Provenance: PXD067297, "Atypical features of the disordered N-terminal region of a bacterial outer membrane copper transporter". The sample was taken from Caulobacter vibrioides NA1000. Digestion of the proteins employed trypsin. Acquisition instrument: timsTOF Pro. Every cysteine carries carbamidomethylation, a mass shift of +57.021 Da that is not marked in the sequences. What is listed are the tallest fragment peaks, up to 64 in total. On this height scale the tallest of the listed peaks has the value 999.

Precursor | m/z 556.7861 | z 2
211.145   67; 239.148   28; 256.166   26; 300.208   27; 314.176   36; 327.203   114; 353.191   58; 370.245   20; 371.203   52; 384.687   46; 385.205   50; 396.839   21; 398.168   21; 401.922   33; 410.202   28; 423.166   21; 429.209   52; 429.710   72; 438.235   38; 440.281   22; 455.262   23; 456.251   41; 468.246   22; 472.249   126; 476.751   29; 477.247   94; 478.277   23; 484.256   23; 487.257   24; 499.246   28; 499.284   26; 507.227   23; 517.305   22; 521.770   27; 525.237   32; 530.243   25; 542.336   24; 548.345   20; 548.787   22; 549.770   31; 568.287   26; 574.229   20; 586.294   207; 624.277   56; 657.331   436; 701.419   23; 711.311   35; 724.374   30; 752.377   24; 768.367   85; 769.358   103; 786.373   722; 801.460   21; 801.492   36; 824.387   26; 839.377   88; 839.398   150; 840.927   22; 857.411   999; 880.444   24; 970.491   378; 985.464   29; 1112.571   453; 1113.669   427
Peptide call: AALAEANTHSK (confidence 99%)
Mods: none
Calculated mass: 1111.5622 Da
Precursor error: -4.1 ppm
Matched intensity: 68%
Backbone bonds with an ion: 7 of 10
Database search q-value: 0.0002
Specificity: one end was not made by the enzyme
Residues the ladder does not order: H9-K11
Fragment matches: 256.166 -> b3+; 327.203 -> b4+; 353.191 -> y3-H2O+; 371.203 -> y3+; 384.687 -> y7-H2O++; 385.205 -> internal ALAE; 429.209 -> y8++; 438.235 -> b5-H2O+; 472.249 -> y4+; 568.287 -> y5-H2O+; 586.294 -> y5+; 657.331 -> y6+; 768.367 -> y7-H2O+; 786.373 -> y7+; 839.398 -> y8-H2O+; 857.411 -> y8+; 970.491 -> y9+; 1112.571 -> parent+